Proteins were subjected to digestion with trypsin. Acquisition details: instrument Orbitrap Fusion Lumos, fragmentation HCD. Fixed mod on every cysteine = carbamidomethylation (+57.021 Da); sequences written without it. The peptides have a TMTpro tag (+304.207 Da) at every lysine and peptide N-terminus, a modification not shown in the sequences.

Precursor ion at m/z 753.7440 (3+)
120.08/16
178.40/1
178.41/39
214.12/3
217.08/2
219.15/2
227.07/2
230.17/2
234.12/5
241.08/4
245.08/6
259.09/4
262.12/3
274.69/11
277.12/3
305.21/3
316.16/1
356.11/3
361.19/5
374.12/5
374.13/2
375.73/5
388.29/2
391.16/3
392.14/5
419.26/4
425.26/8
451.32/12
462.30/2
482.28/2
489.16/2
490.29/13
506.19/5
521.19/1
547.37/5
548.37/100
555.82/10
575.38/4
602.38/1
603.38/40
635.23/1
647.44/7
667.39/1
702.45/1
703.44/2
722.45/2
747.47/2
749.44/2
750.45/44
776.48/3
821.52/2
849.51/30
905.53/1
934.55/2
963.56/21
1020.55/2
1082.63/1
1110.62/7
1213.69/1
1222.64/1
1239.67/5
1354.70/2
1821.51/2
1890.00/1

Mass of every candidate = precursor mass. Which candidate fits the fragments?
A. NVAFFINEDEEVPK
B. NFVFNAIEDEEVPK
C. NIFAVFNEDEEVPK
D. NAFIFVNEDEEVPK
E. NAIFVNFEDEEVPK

E. Ion matches (b and y): 11 for A, 11 for B, 13 for C, 13 for D and 16 for E.

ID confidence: 0.99
Ion assignments: 451.32 y1, 548.37 y2, 274.69 y2^2, 647.44 y3, 776.48 y4, 905.53 y5, 1020.55 y6, 419.26 b1, 490.29 b2, 603.38 b3, 750.45 b4, 849.51 b5, 963.56 b6, 1110.62 b7, 1239.67 b8, 1354.70 b9, 1222.64 b8-17, 462.30 a2, 575.38 a3, 722.45 a4, 821.52 a5, 1082.63 a7, 214.12 VN internal, 217.08 ED-28 internal, 227.07 ED-18 internal, 234.12 NF-28 internal, 241.08 EE-18 internal, 245.08 ED internal, 259.09 EE internal, 262.12 NF internal, 277.12 FE internal, 356.11 EDE-18 internal, 361.19 FVN internal, 374.12 EDE internal, 374.13 FED-18 internal, 391.16 NFE internal, 392.14 FED internal, 506.19 NFED internal, 521.19 FEDE internal, 120.08 F immonium, 305.21 whole tag